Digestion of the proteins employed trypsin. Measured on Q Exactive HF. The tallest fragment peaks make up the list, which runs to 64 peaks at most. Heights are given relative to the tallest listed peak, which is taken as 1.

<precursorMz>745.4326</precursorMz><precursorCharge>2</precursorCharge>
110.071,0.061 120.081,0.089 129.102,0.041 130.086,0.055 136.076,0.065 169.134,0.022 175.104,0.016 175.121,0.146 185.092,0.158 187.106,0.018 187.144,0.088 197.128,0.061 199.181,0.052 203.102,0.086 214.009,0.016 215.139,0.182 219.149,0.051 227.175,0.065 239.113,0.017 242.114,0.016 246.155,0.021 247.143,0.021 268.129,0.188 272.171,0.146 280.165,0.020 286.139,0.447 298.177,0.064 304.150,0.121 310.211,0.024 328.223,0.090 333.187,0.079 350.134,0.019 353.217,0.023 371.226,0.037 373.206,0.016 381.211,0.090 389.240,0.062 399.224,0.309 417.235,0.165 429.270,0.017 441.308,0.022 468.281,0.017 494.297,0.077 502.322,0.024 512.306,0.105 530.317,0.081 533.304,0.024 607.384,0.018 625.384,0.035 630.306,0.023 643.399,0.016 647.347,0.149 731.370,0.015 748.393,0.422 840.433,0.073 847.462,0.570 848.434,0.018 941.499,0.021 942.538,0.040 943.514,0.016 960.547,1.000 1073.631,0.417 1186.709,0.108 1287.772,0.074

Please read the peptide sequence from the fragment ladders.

Precursor at m/z 745.4326 and 2+, hence neutral mass 1488.851 Da.

Take water plus a proton (19.018) as the start and read the y series from the C-terminus:
y1 175.121: +156.103 = R
y2 246.155: +71.034 = A
y3 333.187: +87.032 = S
y5 533.304: +200.117 = tentatively L/I + S, or T + V, order unknown
y6 647.347: +114.043 = N
y7 748.393: +101.046 = T
y8 847.462: +99.069 = V
y9 960.547: +113.085 = L/I
y10 1073.631: +113.084 = L/I
y11 1186.709: +113.078 = L/I
y12 1287.772: +101.063 = T
Interval from the last y ion to the full peptide (MH+): 202.09 = tentatively A + M, or T + T, order unknown

We read the b series from the N-terminus, starting from a proton (1.007):
b2 203.102: +202.095 = tentatively A + M, or T + T, order unknown
b3 304.150: +101.048 = T
b4 417.235: +113.085 = L/I
b5 530.317: +113.082 = L/I
b6 643.399: +113.082 = L/I

Result: (202.095 Da)TLLLVTN(200.117 Da)SAR, incomplete where a mass is shown. Each L may be isoleucine.

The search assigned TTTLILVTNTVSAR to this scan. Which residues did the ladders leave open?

Gap 202.095 -> TT (202.095)
Gap 200.117 -> TV (200.116)
Total: 1488.851 Da calculated, 1488.851 Da from the precursor.

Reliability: very high
Fragment assignments: 960.547 (y9); 847.462 (y8); 286.139 (b3-H2O); 748.393 (y7); 1073.631 (y10); 399.224 (b4-H2O); 215.139 (internal-TL); 417.235 (b4); 185.092 (b2-H2O); 647.347 (y6); 175.121 (y1); 304.150 (b3); 1186.709 (y11); 512.306 (b5-H2O); 328.223 (internal-TLI); 187.144 (internal-TL-CO); 203.102 (b2); 530.317 (b5); 333.187 (y3); 1287.772 (y12); 227.175 (internal-LI); 389.240 (a4); 197.128 (internal-TL-H2O); 199.181 (internal-LI-CO); 942.538 (y9-H2O); 502.322 (a5); 533.304 (y5); 310.211 (internal-TLI-H2O); 441.308 (internal-TLIL); 246.155 (y2); 187.106 (internal-VS); 429.270 (internal-TTLI); 943.514 (y9-NH3); 643.399 (b6); 731.370 (y7-NH3)